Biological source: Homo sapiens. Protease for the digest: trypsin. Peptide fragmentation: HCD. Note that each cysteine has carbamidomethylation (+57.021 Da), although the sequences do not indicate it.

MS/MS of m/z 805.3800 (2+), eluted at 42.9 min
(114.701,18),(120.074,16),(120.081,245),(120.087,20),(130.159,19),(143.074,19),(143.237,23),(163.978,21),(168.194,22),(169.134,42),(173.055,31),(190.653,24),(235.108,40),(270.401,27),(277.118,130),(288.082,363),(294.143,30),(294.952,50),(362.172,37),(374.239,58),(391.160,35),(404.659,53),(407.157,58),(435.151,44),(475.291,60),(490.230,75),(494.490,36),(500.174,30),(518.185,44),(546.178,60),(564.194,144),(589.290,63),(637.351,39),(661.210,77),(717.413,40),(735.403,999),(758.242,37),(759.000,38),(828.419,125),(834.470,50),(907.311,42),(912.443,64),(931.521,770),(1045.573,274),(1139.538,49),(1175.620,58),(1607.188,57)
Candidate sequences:
#1 DGDFENPVPYTGAVK with an M+1 precursor (90%)
Mods: none | Chemical formula: C72H105N17O25 | Explained intensity: 75% | Backbone bonds with an ion: 9 of 14 | From protein: Endoplasmic reticulum resident protein 29 (ERP29, P30040) | Taxon: Homo sapiens | Neutral mass: 1608.745 Da (M+1 peak)
Assignments: Imm-F at 120.08, b2 at 173.06, internal-FE at 277.12, b3 at 288.08, internal-PYT at 362.17, y4 at 374.24, internal-FEN at 391.16, a4 at 407.16, b4 at 435.15, y5 at 475.29, internal-PYTGA at 490.23, b5-H2O at 546.18, b5 at 564.19, b6-NH3 at 661.21, y7 at 735.40, y8 at 834.47, y9 at 931.52, y10 at 1045.57